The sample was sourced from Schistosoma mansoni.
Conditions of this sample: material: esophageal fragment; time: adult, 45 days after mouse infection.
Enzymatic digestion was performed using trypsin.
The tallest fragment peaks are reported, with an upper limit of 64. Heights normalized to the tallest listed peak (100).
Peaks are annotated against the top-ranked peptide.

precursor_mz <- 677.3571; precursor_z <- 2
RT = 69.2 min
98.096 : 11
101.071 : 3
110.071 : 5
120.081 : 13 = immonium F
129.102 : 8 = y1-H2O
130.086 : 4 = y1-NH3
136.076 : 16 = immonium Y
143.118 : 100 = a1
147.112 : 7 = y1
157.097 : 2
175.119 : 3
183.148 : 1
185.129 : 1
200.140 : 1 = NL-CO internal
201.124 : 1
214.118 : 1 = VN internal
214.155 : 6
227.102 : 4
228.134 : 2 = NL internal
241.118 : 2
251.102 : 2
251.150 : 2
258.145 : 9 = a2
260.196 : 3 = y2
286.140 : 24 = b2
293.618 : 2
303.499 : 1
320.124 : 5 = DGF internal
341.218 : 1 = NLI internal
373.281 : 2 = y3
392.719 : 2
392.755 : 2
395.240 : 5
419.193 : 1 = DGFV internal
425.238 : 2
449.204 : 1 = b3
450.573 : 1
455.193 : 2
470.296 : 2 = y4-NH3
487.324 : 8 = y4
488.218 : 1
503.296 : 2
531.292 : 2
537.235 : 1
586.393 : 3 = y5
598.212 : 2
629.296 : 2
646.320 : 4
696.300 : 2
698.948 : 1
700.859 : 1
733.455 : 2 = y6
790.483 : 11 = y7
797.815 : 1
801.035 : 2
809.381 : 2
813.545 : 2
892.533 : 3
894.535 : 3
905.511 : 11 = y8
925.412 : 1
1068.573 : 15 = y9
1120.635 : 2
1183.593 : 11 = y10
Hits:
* (+57.02)-LDYDGFVNLIK (85%)
Precursor mass error: +1.5 ppm | Matched intensity: 73% | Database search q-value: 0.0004 | Protein match: Myosin regulatory light chain, putative (G4LUD9) | Position in protein: 184-194 | Stretches of unproven order: none